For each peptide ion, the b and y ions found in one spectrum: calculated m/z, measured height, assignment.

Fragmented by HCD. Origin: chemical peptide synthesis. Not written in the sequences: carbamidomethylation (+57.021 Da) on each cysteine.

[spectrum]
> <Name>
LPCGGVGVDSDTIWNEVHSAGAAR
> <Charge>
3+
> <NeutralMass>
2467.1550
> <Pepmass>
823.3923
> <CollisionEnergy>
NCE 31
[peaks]
175.119 14.8 y1
211.144 18.3 b2
246.156 7.7 y2
317.193 3.2 y3
335.175 32.2 y7 2+
371.175 18.8 b3
374.215 20.3 y4
384.709 8.7 y8 2+
428.196 10.0 b4
445.252 24.5 y5
449.230 6.8 y9 2+
485.218 8.8 b5
506.252 13.4 y10 2+
532.284 78.5 y6
584.286 23.6 b6
599.292 46.1 y11 2+
641.308 6.4 b7
655.834 9.5 y12 2+
669.343 100.0 y7
706.357 10.9 y13 2+
740.376 14.4 b8
763.871 5.4 y14 2+
768.411 43.7 y8
807.387 18.5 y15 2+
855.403 11.8 b9
864.900 26.0 y16 2+
897.454 30.1 y9
914.435 11.7 y17 2+
942.945 52.2 y18 2+
992.480 6.6 y19 2+
1011.497 58.3 y10
1020.990 11.6 y20 2+
1049.501 28.5 y21 2+
1057.462 11.5 b11
1129.516 23.8 y22 2+
1158.510 18.8 b12
1197.576 67.9 y11
1271.594 21.6 b13
1310.660 9.4 y12
1411.708 5.1 y13
1613.767 3.4 y15
1728.794 3.9 y16

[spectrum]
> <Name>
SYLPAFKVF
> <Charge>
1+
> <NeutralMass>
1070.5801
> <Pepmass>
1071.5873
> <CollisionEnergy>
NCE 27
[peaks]
251.103 15.2 b2
364.187 17.9 b3
393.250 19.8 y3
532.277 12.4 b5
540.318 19.3 y4
679.345 33.1 b6
708.408 100.0 y6
807.440 9.4 b7
821.492 14.5 y7
906.508 86.9 b8

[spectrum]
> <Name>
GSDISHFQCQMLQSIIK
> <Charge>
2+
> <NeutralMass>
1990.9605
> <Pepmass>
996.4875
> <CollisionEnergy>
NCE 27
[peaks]
147.113 26.8 y1
260.088 13.7 b3
260.197 45.8 y2
373.281 14.5 y3
460.204 12.6 b5
460.313 38.6 y4
588.372 28.8 y5
597.263 38.9 b6
701.456 27.5 y6
702.805 27.4 b12 2+
744.331 59.1 b7
766.889 69.6 y12 2+
810.405 100.0 y13 2+
866.947 72.2 y14 2+
872.390 37.3 b8
923.435 30.2 b16 2+
967.977 11.4 y16 2+
1120.585 45.1 y9
1160.479 16.6 b10
1248.644 49.7 y10
1291.519 16.8 b11
1395.712 65.8 y11
1404.604 38.4 b12
1619.803 11.0 y13

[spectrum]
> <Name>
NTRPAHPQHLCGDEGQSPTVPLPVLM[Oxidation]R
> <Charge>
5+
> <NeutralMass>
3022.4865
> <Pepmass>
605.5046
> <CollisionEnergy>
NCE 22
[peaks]
175.119 0.7 y1
216.098 0.5 b2
316.183 45.3 y5 2+
322.154 0.9 y2
339.178 1.5 b6 2+
372.725 1.0 y6 2+
421.252 93.1 y7 2+
435.238 4.3 y3
438.216 1.0 b11 3+
470.786 7.3 y8 2+
495.565 2.2 b13 3+
520.263 2.0 b9 2+
534.307 2.8 y4
538.579 4.2 b14 3+
557.587 4.4 b15 3+
569.836 4.7 y10 2+
576.805 1.6 b10 2+
600.273 39.0 b16 3+
613.352 1.3 y11 2+
629.283 67.9 b17 3+
631.360 100.0 y5
656.820 1.1 b11 2+
661.634 4.9 b18 3+
677.348 2.5 b6
695.317 40.6 b19 3+
728.340 11.4 b20 3+
742.844 2.8 b13 2+
744.444 4.1 y6
760.691 1.5 b21 3+
798.385 1.3 b22 3+
807.366 3.6 b14 2+
835.876 3.7 b15 2+
841.496 76.0 y7
852.421 0.9 y23 3+
899.906 17.6 b16 2+
940.565 1.4 y8
943.422 22.3 b17 2+
1042.472 3.0 b19 2+
1092.006 1.9 b20 2+

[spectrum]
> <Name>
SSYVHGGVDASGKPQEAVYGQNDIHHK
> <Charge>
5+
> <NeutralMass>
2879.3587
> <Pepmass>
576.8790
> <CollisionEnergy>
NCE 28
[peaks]
147.113 19.7 y1
175.071 86.7 b2
267.661 9.9 y4 2+
284.172 32.3 y2
287.635 3.4 b5 2+
344.656 8.1 b7 2+
382.196 13.4 y6 2+
394.190 11.2 b8 2+
421.231 19.9 y3
446.225 8.5 y7 2+
451.704 17.4 b9 2+
474.736 74.6 y8 2+
487.222 10.0 b10 2+
534.315 13.4 y4
545.934 38.8 y14 3+
556.268 71.3 y9 2+
557.597 12.8 b17 3+
574.262 12.5 b5
588.632 5.3 y15 3+
605.802 18.2 y10 2+
607.639 25.6 y16 3+
636.650 100.0 y17 3+
641.320 16.8 y11 2+
649.342 19.6 y5
660.329 76.0 y18 3+
688.305 34.1 b7
698.672 66.5 y19 3+
763.385 31.3 y6
769.709 26.0 y22 3+
787.373 25.2 b8
800.374 13.3 b16 2+
815.395 33.9 y23 3+
818.397 60.7 y14 2+
835.892 17.0 b17 2+
848.418 7.0 y24 3+
885.426 17.2 b18 2+
891.443 6.9 y7
902.400 20.8 b9
948.465 56.6 y8
954.472 8.6 y17 2+
973.437 10.6 b10
1111.528 22.7 y9

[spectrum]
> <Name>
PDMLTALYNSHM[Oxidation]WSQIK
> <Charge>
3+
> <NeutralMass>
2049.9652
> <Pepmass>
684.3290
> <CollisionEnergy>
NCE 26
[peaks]
147.113 10.1 y1
213.087 66.5 b2
260.197 6.3 y2
344.127 53.2 b3
388.255 1.4 y3
457.212 23.4 b4
473.234 4.6 y7 2+
475.287 5.2 y4
516.750 4.3 y8 2+
558.259 8.2 b5
573.772 6.8 y9 2+
622.292 1.5 b11 2+
629.296 8.1 b6
655.303 21.1 y10 2+
661.367 7.8 y5
711.845 23.4 y11 2+
742.380 6.6 b7
747.364 38.8 y12 2+
797.888 100.0 y13 2+
808.402 9.0 y6
854.430 43.1 y14 2+
896.395 3.4 b15 2+
905.444 2.6 b8
919.950 48.0 y15 2+
945.461 14.2 y7
977.464 43.3 y16 2+
1032.493 5.8 y8
1146.536 6.3 y9
1309.599 3.9 y10

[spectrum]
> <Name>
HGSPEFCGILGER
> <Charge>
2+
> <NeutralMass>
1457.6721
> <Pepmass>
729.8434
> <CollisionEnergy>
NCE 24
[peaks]
175.119 21.6 y1
195.088 56.1 b2
282.120 59.1 b3
361.183 8.1 y3
474.267 7.1 y4
589.287 20.8 y10 2+
632.803 19.5 y11 2+
644.373 8.4 y6
655.283 7.6 b6
661.314 6.3 y12 2+
804.403 9.1 y7
951.472 11.1 y8
1080.514 9.2 y9
1177.567 100.0 y10
1264.599 40.4 y11
1321.620 35.7 y12

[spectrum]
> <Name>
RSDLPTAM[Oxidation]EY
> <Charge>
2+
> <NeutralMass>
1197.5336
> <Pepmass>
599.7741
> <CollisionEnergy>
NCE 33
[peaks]
182.081 37.3 y1
244.140 2.3 b2
285.156 2.4 b5 2+
311.124 5.2 y2
335.680 3.3 b6 2+
359.167 74.6 b3
371.198 4.3 b7 2+
444.716 4.6 b8 2+
458.159 12.8 y3
472.251 72.0 b4
509.237 0.6 b9 2+
529.196 1.9 y4
569.304 4.2 b5
630.244 0.7 y5
670.352 45.9 b6
727.297 10.0 y6
741.389 100.0 b7
840.381 0.5 y7
888.424 38.2 b8
1017.467 15.6 b9

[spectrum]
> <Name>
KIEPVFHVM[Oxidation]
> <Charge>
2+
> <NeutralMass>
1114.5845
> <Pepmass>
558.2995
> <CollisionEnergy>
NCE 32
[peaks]
166.053 27.7 y1
242.186 14.1 b2
265.122 31.2 y2
371.229 25.7 b3
373.189 5.7 y6 2+
402.181 49.4 y3
426.242 35.0 b7 2+
475.777 7.8 b8 2+
549.249 36.3 y4
567.350 3.7 b5
648.317 6.4 y5
714.419 28.5 b6
745.370 100.0 y6
851.477 17.9 b7
874.413 48.5 y7
950.546 4.9 b8
987.497 30.9 y8

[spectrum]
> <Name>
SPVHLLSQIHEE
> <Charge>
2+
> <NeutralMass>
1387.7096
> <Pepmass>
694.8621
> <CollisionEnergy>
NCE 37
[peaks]
148.060 13.5 y1
185.092 36.0 b2
284.160 12.1 b3
414.162 100.0 y3
421.219 40.2 b4
527.246 10.7 y4
534.303 32.1 b5
553.285 26.2 y9 2+
556.814 6.6 b10 2+
621.336 5.6 b11 2+
647.388 27.7 b6
655.305 7.8 y5
734.420 9.3 b7
742.337 19.4 y6
855.421 27.0 y7
862.478 25.0 b8
968.505 24.3 y8
975.562 25.3 b9
1105.564 20.3 y9

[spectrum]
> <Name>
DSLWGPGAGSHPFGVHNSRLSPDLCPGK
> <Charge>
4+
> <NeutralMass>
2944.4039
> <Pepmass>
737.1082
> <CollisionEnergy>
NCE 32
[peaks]
147.113 9.9 y1
203.066 15.7 b2
204.134 12.1 y2
301.187 100.0 y3
316.150 12.4 b3
461.218 12.0 y4
502.230 10.1 b4
559.251 12.5 b5
574.302 19.1 y5
615.319 1.7 y11 2+
627.653 5.3 y17 3+
672.340 1.9 y12 2+
673.339 3.6 y18 3+
689.329 0.9 y6
702.350 1.3 y19 3+
721.357 5.9 y20 3+
740.870 5.6 y13 2+
745.036 6.6 y21 3+
764.043 10.4 y22 3+
784.362 1.4 b8
786.381 6.1 y7
790.404 5.0 y14 2+
791.377 5.9 b23 3+
796.394 55.0 y23 3+
815.401 85.0 y24 3+
818.915 6.4 y15 2+
841.384 0.7 b9
873.413 1.8 y8
877.428 22.7 y25 3+
892.449 6.5 y16 2+
915.122 1.2 y26 3+
940.975 54.8 y17 2+
986.498 2.3 y9
1009.505 9.2 y18 2+
1053.021 3.4 y19 2+
1081.532 11.2 y20 2+
1117.050 2.4 y21 2+
1145.561 4.6 y22 2+
1194.087 1.2 y23 2+
1222.598 3.2 y24 2+
1229.631 1.3 y11
1343.674 1.5 y12
1480.733 2.1 y13
1783.891 0.8 y16

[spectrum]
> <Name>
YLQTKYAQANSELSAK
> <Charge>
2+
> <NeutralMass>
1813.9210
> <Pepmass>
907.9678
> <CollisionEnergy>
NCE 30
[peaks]
147.113 10.5 y1
305.182 17.2 y3
405.213 15.2 b3
418.266 12.6 y4
769.894 35.6 y14 2+
797.419 12.7 b6
819.421 15.3 y8
868.456 15.4 b7
947.479 13.4 y9
1018.516 60.6 y10
1181.580 100.0 y11
1181.595 100.0 b10
1309.675 11.6 y12
1410.722 15.3 y13

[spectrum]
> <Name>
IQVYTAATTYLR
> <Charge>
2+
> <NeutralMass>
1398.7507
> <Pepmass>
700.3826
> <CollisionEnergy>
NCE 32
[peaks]
175.119 7.0 y1
242.150 100.0 b2
288.203 1.8 y2
341.218 25.4 b3
451.266 2.6 y3
504.282 1.3 b4
552.314 4.6 y4
605.329 0.5 b5
653.362 10.7 y5
676.366 0.4 b6
724.399 21.9 y6
747.404 0.4 b7
795.436 26.3 y7
896.484 45.1 y8
1059.547 74.6 y9
1158.615 81.8 y10
1286.674 1.4 y11